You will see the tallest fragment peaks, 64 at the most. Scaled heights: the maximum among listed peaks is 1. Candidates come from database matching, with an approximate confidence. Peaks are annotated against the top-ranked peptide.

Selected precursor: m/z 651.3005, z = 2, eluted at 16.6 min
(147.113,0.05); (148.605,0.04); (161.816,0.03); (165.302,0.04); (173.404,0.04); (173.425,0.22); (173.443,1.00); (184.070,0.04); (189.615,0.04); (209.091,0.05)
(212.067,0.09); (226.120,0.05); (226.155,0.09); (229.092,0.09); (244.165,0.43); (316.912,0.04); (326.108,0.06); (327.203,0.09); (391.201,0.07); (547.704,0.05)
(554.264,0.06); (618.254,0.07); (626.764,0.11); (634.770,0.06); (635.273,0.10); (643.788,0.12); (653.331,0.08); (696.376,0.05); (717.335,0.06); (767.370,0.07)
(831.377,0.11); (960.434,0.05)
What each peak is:
147.113 → y1
244.165 → y2
391.201 → y3
554.264 → y4
831.377 → y6
229.092 → b2
226.155 → y2-H2O
327.203 → y3-CH4SO
653.331 → y5-CH4SO
767.370 → y6-CH4SO
212.067 → b2-NH3
326.108 → b3-NH3
Best hit: NNNKNYYM(ox)PK
Probability: 0.99
Theoretical neutral mass: 1300.5870 Da; Backbone bonds with an ion: 6 of 9; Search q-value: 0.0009; Measured neutral mass: 1300.586 Da

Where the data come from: Species: Clostridioides difficile 630. Sample details: strain: 630; material: cell lysate; extract: RNA-bait pull-down eluate (streptavidin beads). The protease used was trypsin. MS2 spectra: HCD, acquired on Orbitrap Fusion.